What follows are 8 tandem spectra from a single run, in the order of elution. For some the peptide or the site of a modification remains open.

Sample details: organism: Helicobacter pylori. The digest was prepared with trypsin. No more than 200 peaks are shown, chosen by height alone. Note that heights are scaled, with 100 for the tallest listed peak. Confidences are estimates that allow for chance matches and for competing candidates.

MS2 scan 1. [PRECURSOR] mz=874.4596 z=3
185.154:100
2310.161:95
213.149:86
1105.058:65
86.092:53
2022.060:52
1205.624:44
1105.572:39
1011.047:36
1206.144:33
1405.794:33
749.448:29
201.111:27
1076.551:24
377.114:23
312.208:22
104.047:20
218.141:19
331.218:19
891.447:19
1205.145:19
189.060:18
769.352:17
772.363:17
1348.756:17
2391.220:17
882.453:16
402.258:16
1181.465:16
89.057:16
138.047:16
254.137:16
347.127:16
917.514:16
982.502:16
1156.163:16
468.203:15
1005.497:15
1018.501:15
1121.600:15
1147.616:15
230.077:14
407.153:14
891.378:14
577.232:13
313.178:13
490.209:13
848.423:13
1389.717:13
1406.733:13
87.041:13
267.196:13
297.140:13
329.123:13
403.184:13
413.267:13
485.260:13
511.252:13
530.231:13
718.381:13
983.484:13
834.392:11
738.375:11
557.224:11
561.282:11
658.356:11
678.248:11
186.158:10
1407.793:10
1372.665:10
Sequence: IVVTGMGMINSLGLNKEDSFLAIAK, 90%
Share of listed intensity explained: 24%
Ion assignments:
  413.267 b4
  658.356 b7
  749.448 y7
  1011.047 y19(2+)
  1076.551 y20(2+)
  1105.058 y21(2+)
  1121.600 y10
  1205.145 y23(2+)
  1348.756 y12
  1405.794 y13
  2310.161 y22
  2391.220 y23-H2O

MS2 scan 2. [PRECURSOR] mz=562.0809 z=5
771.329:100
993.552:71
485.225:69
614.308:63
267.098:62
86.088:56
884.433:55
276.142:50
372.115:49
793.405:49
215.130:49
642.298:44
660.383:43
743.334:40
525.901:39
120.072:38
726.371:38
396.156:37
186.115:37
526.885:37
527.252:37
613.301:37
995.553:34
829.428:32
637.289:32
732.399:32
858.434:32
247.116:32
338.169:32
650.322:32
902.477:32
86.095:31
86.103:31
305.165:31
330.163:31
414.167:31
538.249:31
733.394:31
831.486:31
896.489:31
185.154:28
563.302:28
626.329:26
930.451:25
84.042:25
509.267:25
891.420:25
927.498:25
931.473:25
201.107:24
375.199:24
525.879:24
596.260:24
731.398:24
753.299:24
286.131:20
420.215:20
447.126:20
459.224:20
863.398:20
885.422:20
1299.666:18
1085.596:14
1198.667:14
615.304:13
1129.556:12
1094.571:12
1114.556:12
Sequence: HEFIDELPLREEFGTPGLLQFYR, 90%
Share of listed intensity explained: 18%
Ion assignments:
  86.095 immonium L/I
  527.252 b4
  613.301 y4
  642.298 b5
  743.334 a6
  771.329 b6
  896.489 y7
  993.552 y8
  1094.571 b9

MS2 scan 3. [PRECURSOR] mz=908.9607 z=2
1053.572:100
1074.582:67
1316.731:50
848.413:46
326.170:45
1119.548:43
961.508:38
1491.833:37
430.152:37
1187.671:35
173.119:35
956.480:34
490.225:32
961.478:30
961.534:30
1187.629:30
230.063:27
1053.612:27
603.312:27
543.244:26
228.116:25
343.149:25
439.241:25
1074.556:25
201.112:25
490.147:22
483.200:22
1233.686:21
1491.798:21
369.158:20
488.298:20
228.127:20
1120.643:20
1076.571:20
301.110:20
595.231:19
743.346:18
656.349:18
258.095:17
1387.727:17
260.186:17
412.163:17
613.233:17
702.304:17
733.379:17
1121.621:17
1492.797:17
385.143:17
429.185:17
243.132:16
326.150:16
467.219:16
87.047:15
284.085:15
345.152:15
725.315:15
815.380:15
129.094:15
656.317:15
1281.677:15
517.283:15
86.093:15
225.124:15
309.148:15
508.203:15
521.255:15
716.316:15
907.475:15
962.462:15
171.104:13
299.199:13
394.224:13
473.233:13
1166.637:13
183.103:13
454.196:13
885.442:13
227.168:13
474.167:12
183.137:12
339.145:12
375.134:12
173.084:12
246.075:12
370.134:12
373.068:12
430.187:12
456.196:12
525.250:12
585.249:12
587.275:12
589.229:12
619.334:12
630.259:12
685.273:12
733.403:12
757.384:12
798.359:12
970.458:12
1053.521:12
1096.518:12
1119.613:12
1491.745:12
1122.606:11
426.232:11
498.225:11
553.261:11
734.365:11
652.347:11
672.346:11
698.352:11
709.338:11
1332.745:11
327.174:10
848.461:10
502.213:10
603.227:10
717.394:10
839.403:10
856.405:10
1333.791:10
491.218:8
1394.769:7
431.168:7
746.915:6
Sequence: SLNDAEILLDNMEVLK, 90%
Share of listed intensity explained: 16%
Protein match: Glucose-6-phosphate isomerase (pgi, Q9ZK49)
Position in protein: 98-113
Ion assignments:
  86.093 immonium L/I
  488.298 y4
  613.233 b6-NH3
  619.334 y5
  630.259 b6
  733.403 y6
  743.346 b7
  839.403 b8-NH3
  848.413 y7
  961.508 y8
  1074.582 y9
  1187.671 y10
  1316.731 y11
  1387.727 y12

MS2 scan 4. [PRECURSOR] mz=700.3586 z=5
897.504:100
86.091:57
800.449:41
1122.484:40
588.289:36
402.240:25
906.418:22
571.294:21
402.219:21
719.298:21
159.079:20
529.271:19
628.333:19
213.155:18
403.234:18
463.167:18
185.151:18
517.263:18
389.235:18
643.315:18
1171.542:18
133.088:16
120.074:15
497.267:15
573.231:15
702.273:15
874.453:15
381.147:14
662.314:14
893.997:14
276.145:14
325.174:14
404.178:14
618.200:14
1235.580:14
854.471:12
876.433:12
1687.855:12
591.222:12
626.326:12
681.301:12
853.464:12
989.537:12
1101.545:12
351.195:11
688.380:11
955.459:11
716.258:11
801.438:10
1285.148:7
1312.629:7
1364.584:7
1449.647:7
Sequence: IVAGVGMPQVSAIDNC(+57.02)VEVASKFDIPVIADGGIR, 60%
Ion assignments:
  213.155 b2
  351.195 y7(2+)
  402.240 y4
  517.263 y5
  628.333 y12-NH3(2+)
  800.449 y8
  897.504 y9
  1235.580 b24-H2O(2+)

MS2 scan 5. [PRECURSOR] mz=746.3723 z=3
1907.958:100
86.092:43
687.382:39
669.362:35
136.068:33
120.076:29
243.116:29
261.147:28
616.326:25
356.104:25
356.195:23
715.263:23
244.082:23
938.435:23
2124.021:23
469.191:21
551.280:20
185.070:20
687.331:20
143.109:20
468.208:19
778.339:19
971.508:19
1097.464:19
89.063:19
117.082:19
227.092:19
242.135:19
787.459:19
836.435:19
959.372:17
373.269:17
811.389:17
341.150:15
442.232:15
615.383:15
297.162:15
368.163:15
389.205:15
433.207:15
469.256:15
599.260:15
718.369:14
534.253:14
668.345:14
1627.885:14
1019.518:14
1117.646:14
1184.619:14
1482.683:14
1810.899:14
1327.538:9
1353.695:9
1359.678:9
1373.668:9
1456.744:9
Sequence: LSEPFLDRIDLFVQMEER, 90%
Share of listed intensity explained: 23%
Ion assignments:
  433.207 y3
  669.362 b6-H2O
  687.382 b6
  718.369 y11(2+)
  938.435 y7
  1810.899 y14
  1907.958 y15
  2124.021 y17

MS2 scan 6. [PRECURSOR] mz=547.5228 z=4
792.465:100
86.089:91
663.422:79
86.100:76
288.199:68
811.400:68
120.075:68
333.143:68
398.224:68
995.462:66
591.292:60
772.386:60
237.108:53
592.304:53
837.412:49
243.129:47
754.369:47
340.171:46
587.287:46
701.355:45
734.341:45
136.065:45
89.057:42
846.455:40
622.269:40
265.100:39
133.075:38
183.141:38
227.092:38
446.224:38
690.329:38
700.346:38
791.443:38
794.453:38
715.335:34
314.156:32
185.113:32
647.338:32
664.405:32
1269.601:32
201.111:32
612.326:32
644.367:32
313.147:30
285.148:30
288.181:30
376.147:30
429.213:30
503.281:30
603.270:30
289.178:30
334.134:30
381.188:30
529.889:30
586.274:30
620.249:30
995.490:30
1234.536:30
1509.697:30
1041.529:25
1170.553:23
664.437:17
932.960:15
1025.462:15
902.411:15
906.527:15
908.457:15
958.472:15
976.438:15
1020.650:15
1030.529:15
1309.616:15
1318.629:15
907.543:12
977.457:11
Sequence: IVNAFVPLVEM(+15.99)FGYSTDLR, 90%
Share of listed intensity explained: 14%
Protein match: Elongation factor G (fusA, P56002)
Position in protein: 641-659
Ion assignments:
  288.199 y2
  644.367 b6
  715.335 y12-NH3(2+)
  754.369 y6
  772.386 y13(2+)
  811.400 y7
  958.472 y8
  1234.536 y10
  1269.601 y11-CH4SO

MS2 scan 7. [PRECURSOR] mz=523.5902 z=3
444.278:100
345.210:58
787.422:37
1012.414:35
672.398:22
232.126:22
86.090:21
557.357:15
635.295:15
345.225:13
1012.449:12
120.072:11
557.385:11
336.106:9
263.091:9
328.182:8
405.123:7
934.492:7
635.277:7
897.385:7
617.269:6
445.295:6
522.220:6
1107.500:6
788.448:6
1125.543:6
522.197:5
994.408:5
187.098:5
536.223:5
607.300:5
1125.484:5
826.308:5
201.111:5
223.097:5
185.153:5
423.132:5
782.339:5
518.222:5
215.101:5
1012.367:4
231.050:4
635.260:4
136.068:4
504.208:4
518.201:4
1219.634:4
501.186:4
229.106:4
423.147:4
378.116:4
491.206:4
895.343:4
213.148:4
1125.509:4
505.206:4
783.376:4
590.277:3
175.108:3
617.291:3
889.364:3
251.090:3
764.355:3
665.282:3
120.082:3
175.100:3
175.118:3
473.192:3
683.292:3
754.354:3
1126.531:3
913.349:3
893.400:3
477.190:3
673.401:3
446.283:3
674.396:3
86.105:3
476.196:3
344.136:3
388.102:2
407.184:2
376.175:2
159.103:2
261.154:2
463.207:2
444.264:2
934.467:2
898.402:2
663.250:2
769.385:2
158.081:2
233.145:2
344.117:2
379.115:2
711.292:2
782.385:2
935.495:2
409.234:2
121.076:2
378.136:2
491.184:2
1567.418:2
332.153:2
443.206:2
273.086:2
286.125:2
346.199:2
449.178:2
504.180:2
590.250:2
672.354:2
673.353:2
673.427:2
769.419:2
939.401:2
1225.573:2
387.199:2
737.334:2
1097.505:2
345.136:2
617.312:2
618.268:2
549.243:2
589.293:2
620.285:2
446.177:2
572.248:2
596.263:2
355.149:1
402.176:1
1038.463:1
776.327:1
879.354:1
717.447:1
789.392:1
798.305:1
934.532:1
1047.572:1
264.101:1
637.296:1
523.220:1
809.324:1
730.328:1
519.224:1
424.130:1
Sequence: VSYGDLFDDIVLGR, 99%
Share of listed intensity explained: 28%
Ion assignments:
  120.082 immonium F
  175.118 y1
  328.182 int(DIV)
  332.153 b3-H2O
  345.225 y3
  407.184 b4
  423.147 int(SYGD)
  491.206 int(DLFD)
  504.208 b5-H2O
  557.385 y5
  607.300 a6
  617.291 b6-H2O
  635.295 b6
  672.398 y6
  673.401 y6 M+1
  764.355 b7-H2O
  769.419 y7-H2O
  782.385 b7
  787.422 y7
  897.385 b8
  934.492 y8
  935.495 y8 M+1
  994.408 b9-H2O
  1012.414 b9
  1047.572 y9
  1097.505 a10
  1107.500 b10-H2O
  1125.509 b10
  1219.634 y11

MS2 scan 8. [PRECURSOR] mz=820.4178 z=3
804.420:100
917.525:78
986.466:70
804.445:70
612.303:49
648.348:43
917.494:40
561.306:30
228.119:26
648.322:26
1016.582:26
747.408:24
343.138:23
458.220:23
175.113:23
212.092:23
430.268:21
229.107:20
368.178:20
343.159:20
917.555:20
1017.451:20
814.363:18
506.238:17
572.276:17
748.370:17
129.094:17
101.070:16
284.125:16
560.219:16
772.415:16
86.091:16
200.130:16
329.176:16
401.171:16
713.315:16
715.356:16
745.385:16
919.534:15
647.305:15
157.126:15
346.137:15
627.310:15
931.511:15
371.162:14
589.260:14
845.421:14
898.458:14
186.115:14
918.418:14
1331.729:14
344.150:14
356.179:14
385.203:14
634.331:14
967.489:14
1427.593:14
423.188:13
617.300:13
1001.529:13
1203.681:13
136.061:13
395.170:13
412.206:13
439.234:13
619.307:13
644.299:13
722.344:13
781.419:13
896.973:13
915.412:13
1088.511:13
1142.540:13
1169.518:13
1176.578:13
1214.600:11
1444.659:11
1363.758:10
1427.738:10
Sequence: ALDGTPNYANLGANAVLGVSMALAR, 90%
Share of listed intensity explained: 23%
Protein match: Enolase (eno, P48285)
Position in protein: 96-120
Ion assignments:
  430.268 y4
  458.220 b5
  561.306 y5
  648.348 y6
  747.408 y7
  804.445 y8
  814.363 b8-H2O
  917.525 y9
  1001.529 y20(2+)
  1016.582 y10
  1017.451 b10